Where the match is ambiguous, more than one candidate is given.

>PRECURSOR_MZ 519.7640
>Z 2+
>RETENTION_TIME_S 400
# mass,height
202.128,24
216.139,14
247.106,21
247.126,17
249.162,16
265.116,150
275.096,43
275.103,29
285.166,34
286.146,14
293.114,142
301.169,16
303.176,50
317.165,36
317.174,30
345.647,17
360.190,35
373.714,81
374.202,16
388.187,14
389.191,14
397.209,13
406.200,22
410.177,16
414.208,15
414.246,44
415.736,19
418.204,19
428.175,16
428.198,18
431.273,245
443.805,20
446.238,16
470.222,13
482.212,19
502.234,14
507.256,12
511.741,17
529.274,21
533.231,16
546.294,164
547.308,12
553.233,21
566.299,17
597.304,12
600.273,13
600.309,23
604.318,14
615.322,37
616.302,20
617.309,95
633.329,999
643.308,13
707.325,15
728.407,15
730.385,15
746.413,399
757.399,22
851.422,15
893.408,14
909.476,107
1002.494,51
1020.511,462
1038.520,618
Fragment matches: y5 (633.329), parent (1038.520), y6 (746.413), y3 (431.273), y4 (546.294), a2 (265.116), b2 (293.114), y7 (909.476), y6²⁺ (373.714), y3-NH3 (414.246), y5-H2O (615.322), int. QR (285.166), y5²⁺ (317.174), b2-H2O (275.103), b3 (406.200), y4-NH3 (529.274), y5-NH3 (616.302), y7-H2O²⁺ (446.238), y6-H2O (728.407), b3-H2O (388.187)
Candidate: EYISDQRK, probability 99%
Modified residues: none; Elemental formula: C44H71N13O16; Monoisotopic mass: 1037.5142 Da; Matched intensity: 70%; Backbone bonds with an ion: 5 of 7; Source protein: Lysophosphatidic acid:oleoyl-CoA acyltransferase 1 (LOA1, Q06508); Position in protein: 290-297; Precursor neutral mass: 1037.513 Da; Stretches of unproven order: Q6-K8

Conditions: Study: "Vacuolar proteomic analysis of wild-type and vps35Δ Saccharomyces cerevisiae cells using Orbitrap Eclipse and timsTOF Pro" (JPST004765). Biological source: Saccharomyces cerevisiae. Experimental condition: strain: BY4741; material: isolated vacuoles; genotype: wild type; time: stationary phase. Enzymatic digestion was performed using trypsin.